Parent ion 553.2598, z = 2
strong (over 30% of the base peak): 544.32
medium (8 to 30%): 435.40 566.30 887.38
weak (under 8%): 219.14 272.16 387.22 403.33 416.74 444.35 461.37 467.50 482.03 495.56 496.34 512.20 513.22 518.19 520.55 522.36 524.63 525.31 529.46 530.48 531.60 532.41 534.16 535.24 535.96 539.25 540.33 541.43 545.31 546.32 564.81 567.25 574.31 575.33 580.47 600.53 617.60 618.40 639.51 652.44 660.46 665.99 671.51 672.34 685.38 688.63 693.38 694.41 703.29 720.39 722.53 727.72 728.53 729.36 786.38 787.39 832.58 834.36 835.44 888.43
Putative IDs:
  FATGYYMPR (99%)
PTMs: none
Monoisotopic mass: 1104.5063 Da
Error: -1.1 ppm
Explained intensity: 57%
Backbone bonds with an ion: 6 of 8
Annotation:
- 272.16: y2
- 403.33: y3
- 566.30: y4
- 729.36: y5
- 786.38: y6
- 887.38: y7
- 444.35: y7²⁺
- 219.14: b2
- 540.33: b5
- 435.40: y7-H2O²⁺
- 544.32: p-H2O²⁺
- 567.25: y4 M+1
- 787.39: y6 M+1
- 888.43: y7 M+1

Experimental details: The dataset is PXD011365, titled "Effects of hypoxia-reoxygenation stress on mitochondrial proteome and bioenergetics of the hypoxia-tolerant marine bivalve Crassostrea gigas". Source organism: Magallana gigas. Proteins were digested with trypsin. Fragment m/z values are accurate only to about 0.5.